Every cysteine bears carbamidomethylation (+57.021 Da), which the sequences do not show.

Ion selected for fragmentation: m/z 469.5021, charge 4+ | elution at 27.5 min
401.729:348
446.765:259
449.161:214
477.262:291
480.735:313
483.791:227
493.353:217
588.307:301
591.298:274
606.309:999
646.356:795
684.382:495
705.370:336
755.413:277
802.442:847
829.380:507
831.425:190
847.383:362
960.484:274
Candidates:
* LEDM(+15.99)DVKIIPVEDSKK: 90%
Chemical formula: C81H139N19O29S | Precursor mass error: +4.6 ppm | Share of listed intensity explained: 56% | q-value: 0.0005 | Neutral mass: 1873.979 Da | Order not shown by the fragments: L1-K7, D13-K16
Fragment assignments: {"477.262": "y4", "606.309": "y5", "705.370": "y6", "802.442": "y7", "847.383": "b7", "960.484": "b8", "480.735": "b8^2", "588.307": "y5-H2O", "829.380": "b7-H2O"}

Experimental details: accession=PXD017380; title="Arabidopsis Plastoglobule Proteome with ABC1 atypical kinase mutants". Sample origin: Arabidopsis thaliana. Conditions of this sample: strain: Col-0; time: 2.5 weeks growth; medium: soil, 16 hour photoperiod. The digestion used trypsin. Instrument used: Q Exactive.